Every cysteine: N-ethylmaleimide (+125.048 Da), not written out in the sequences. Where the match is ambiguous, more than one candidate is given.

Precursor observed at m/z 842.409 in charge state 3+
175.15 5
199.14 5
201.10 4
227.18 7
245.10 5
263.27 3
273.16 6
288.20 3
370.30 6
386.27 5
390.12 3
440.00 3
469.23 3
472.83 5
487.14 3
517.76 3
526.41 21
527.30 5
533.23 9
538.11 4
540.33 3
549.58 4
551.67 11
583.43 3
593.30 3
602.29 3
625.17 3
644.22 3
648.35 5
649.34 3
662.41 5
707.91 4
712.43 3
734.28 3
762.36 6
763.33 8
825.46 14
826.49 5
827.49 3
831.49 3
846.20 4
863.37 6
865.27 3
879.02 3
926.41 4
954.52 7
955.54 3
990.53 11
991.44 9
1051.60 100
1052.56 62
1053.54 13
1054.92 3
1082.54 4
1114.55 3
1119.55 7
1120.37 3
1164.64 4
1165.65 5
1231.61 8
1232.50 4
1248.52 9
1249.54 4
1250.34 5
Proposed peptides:
1. [Delta:H(2)C(2)]-VFIM[Oxidation]DNCEELIPEYLNFIR: probable, 90%
Mods: an acetaldehyde adduct on the N-terminus and oxidation on M4
Monoisotopic mass: 2524.2018 Da
Backbone bonds with an ion: 14 of 18
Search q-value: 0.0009
Neutral mass: 2524.205 Da
Stretches of unproven order: V1-F2, L15-F17
Ions assigned: 175.15 = y1, 245.10 = a2, 273.16 = b2, 288.20 = y2, 386.27 = b3, 526.41 = y8++, 533.23 = b4, 648.35 = b5, 662.41 = y5, 762.36 = b6, 825.46 = y6, 826.49 = y6 iso1, 954.52 = y7, 955.54 = y7 iso1, 990.53 = b7, 991.44 = b7 iso1, 1051.60 = y8, 1052.56 = y8 iso1, 1164.64 = y9, 1248.52 = b9, 1249.54 = b9 iso1

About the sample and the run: Species in the dataset: Homo sapiens and Mus musculus. Recorded for this sample: extract: in-gel tryptic digest. Cleaved with trypsin. Mass spectrometer: Orbitrap Fusion Lumos. Fragmentation method: HCD. Fragment m/z values are accurate only to about 0.5.